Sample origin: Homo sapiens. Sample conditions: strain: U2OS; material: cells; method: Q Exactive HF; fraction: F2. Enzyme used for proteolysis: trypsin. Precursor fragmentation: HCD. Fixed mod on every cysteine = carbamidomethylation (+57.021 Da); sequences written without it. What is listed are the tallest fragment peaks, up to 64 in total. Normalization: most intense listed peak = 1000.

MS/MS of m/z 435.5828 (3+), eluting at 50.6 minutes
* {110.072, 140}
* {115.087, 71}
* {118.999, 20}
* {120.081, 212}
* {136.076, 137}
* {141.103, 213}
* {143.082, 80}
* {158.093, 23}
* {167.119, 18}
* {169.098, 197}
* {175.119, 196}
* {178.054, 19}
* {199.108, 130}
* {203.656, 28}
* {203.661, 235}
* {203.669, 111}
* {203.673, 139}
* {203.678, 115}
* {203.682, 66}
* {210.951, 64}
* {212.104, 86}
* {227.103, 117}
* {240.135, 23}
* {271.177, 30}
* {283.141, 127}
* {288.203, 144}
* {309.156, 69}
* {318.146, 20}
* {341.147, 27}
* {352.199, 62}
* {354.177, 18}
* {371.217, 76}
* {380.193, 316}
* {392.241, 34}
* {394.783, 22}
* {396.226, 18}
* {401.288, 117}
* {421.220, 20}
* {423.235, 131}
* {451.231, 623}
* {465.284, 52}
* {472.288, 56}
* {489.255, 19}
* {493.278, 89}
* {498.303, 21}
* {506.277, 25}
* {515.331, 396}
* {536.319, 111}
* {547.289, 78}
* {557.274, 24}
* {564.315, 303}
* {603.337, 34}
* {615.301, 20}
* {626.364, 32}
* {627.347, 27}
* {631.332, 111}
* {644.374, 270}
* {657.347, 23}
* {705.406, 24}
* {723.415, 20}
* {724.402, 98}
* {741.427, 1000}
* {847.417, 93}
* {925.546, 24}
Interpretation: APPNALPENLLR
Match probability: 0.99
Modified residues: none; Molecular formula: C58H97N17O17; Monoisotopic mass: 1303.7248 Da; Precursor mass error: +1.3 ppm; Explained intensity: 71%; Protein's organism: Homo sapiens; Neutral mass: 1303.727 Da; Stretches of unproven order: A1-P2, P3-N4
Annotation:
* {110.072, 140} unknown
* {115.087, 71} unknown
* {118.999, 20} unknown
* {120.081, 212} unknown
* {136.076, 137} unknown
* {141.103, 213} a2
* {143.082, 80} unknown
* {158.093, 23} y1-NH3
* {167.119, 18} unknown
* {169.098, 197} b2
* {175.119, 196} y1
* {178.054, 19} unknown
* {199.108, 130} internal-PE-CO
* {203.656, 28} unknown
* {203.661, 235} unknown
* {203.669, 111} unknown
* {203.673, 139} unknown
* {203.678, 115} unknown
* {203.682, 66} unknown
* {210.951, 64} unknown
* {212.104, 86} internal-PN
* {227.103, 117} internal-PE
* {240.135, 23} unknown
* {271.177, 30} y2-NH3
* {283.141, 127} internal-PNA
* {288.203, 144} y2
* {309.156, 69} internal-PPN
* {318.146, 20} unknown
* {341.147, 27} internal-PEN
* {352.199, 62} a4
* {354.177, 18} unknown
* {371.217, 76} y6++
* {380.193, 316} b4
* {392.241, 34} unknown
* {394.783, 22} unknown
* {396.226, 18} internal-PNAL
* {401.288, 117} y3
* {421.220, 20} unknown
* {423.235, 131} a5
* {451.231, 623} b5
* {465.284, 52} unknown
* {472.288, 56} unknown
* {489.255, 19} unknown
* {493.278, 89} internal-PPNAL
* {498.303, 21} y4-NH3
* {506.277, 25} unknown
* {515.331, 396} y4
* {536.319, 111} a6
* {547.289, 78} b6-NH3
* {557.274, 24} unknown
* {564.315, 303} b6
* {603.337, 34} unknown
* {615.301, 20} unknown
* {626.364, 32} y5-H2O
* {627.347, 27} y5-NH3
* {631.332, 111} unknown
* {644.374, 270} y5
* {657.347, 23} unknown
* {705.406, 24} unknown
* {723.415, 20} y6-H2O
* {724.402, 98} y6-NH3
* {741.427, 1000} y6
* {847.417, 93} unknown
* {925.546, 24} y8